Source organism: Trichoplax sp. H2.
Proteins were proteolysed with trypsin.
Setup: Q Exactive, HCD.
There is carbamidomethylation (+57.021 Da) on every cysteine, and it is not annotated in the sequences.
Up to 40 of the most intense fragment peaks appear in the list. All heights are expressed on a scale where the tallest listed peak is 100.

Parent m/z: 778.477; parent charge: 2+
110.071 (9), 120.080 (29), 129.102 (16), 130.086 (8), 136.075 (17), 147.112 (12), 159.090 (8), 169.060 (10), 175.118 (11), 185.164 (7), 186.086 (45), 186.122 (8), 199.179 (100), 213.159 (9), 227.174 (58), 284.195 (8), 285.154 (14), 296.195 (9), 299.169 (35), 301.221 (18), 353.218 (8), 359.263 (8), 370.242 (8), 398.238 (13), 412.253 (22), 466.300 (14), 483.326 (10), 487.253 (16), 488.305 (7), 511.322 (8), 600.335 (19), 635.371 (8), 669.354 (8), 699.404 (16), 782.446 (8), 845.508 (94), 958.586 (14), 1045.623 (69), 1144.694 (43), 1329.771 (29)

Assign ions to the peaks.
| m/z | ion |
|---|---|
| 147.112 | y1 |
| 359.263 | y3 |
| 488.305 | y4 |
| 635.371 | y5 |
| 845.508 | y7 |
| 958.586 | y8 |
| 1045.623 | y9 |
| 1144.694 | y10 |
| 1329.771 | y12 |
| 227.174 | b2 |
| 284.195 | b3 |
| 412.253 | b4 |
| 511.322 | b5 |
| 129.102 | y1-H2O |
| 130.086 | y1-NH3 |
| 199.179 | a2 |
| 483.326 | a5 |
| 185.164 | internal-LV-CO |
| 186.086 | internal-GQ |
| 213.159 | internal-LV |
| 285.154 | internal-GQV |
| 299.169 | internal-LGQ |
| 398.238 | internal-LGQV |
| 487.253 | internal-PLFE |
| 600.335 | internal-PLFEL |
| 699.404 | internal-PLFELV |
| 120.080 | immonium F |

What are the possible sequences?
LLGQVSIPLFELVK, very high

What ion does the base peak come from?
At m/z 199.179: a2, corresponding to the first 2 residues (LL), charge 1+, minus CO.

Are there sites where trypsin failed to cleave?
The peptide contains none.

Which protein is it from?
C2 domain-containing protein (TRIADDRAFT_58489, B3S2U9, Trichoplax adhaerens), residues 60 to 73.

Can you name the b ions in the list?
b2, b3, b4 and b5.